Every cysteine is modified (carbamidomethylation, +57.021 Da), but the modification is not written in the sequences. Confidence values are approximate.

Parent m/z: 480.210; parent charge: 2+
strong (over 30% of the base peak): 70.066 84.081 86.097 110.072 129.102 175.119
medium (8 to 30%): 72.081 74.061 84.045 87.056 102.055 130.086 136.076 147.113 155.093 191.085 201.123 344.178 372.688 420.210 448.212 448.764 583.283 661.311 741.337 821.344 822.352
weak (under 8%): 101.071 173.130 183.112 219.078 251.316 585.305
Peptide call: M[Oxidation]ASAYSGEK
Probability correct: 0.99
Calculated monoisotopic mass: 958.4066 Da
Bonds covered: 4 of 8
Protein match: Protein bassoon (Bsn, O88737)
Residues: 3455-3463
Taxon: Mus musculus
Peak assignments: 147.113 y1; 420.210 y4; 583.283 y5; 741.337 y7; 219.078 b2; 129.102 y1-H2O; 130.086 y1-NH3; 191.085 a2; 448.212 precursor-CH4SO^2; 84.045 E-H2O immonium; 84.081 K-NH3 immonium; 102.055 E immonium; 136.076 Y immonium

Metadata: The sample originates from Mus musculus. Conditions of this sample: treatment: proximity labeling with Lamp1 bait. The proteins underwent trypsin digestion. For these measurements the instrument was Q Exactive and fragmentation was done by HCD.